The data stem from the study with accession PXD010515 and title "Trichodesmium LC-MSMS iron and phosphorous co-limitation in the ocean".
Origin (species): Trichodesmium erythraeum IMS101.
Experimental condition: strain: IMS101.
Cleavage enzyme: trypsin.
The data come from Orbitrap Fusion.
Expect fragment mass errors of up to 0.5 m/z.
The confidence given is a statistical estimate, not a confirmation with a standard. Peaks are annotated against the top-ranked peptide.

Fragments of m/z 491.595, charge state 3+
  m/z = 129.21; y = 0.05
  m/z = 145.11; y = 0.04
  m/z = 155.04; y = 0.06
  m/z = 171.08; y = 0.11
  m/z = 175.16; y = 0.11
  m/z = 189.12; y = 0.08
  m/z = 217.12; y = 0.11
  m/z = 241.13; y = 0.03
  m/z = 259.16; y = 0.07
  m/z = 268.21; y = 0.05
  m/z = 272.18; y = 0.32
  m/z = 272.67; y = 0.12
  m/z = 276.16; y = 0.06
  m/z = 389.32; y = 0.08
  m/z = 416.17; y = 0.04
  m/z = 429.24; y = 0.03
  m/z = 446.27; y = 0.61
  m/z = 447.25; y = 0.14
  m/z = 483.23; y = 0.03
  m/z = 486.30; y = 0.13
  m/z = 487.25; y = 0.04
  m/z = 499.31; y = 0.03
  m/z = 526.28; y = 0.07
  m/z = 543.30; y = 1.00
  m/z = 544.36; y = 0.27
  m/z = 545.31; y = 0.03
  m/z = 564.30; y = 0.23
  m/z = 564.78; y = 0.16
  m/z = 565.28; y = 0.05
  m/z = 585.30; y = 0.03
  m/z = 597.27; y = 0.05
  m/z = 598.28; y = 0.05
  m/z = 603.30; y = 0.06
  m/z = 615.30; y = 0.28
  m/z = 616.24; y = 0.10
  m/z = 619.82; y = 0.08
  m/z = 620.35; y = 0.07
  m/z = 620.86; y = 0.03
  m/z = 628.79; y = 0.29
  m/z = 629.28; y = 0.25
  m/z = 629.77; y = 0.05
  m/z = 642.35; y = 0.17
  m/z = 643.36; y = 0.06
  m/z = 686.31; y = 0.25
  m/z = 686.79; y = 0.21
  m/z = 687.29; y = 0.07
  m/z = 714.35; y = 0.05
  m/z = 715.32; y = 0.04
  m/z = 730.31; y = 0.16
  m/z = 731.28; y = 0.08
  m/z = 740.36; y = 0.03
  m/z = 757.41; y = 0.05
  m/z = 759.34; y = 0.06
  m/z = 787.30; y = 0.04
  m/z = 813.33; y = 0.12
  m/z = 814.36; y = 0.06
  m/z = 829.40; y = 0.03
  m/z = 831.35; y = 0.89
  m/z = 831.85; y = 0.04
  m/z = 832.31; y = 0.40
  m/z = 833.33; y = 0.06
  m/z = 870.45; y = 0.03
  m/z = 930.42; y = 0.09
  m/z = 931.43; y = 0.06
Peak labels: 175.16 y1, 276.16 y2, 389.32 y3, 446.27 y4, 543.30 y5, 272.18 y5²⁺, 642.35 y6, 757.41 y7, 870.45 y8, 564.30 y10²⁺, 628.79 y11²⁺, 686.31 y12²⁺, 217.12 b2, 603.30 b5, 831.35 b7, 416.17 b7²⁺, 930.42 b8, 259.16 y2-NH3, 526.28 y5-NH3, 740.36 y7-NH3, 585.30 b5-H2O, 813.33 b7-H2O, 189.12 a2, 544.36 y5+i, 643.36 y6+i, 931.43 b8+i
Best candidate: TDETRLDVPGITR (confidence 0.99)
PTMs: none
Molecular formula: C61H105N19O23
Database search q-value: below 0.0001
Measured neutral mass: 1471.763 Da